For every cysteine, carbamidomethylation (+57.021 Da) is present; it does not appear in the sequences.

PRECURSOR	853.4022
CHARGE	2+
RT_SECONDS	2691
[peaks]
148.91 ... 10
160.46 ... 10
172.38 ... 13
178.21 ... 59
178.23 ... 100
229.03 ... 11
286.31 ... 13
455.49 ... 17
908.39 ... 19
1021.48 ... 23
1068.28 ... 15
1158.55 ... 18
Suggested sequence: TVFAEHISDECK(+114.04)R (fairly high, 90%)
Chemical formula: C71H112N22O25S | Matched intensity: 19% | Bonds covered: 3 of 12 | Protein match: Large ribosomal subunit protein uL3 (RPL3, P39023) | Precursor neutral mass: 1704.790 Da
Fragment ions:
  908.39 y6
  1021.48 y7
  1158.55 y8

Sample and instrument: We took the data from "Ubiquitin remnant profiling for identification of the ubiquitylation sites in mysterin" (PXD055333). Material from Homo sapiens was analysed. Conditions of this sample: strain: HEK293T; material: cells; genotype: mysterin RZ finger mutant (H4509A) overexpression; extract: K-ε-GG ubiquitin remnant peptide enrichment. Protease for the digest: trypsin. MS2 spectra: HCD, acquired on Orbitrap Fusion Lumos.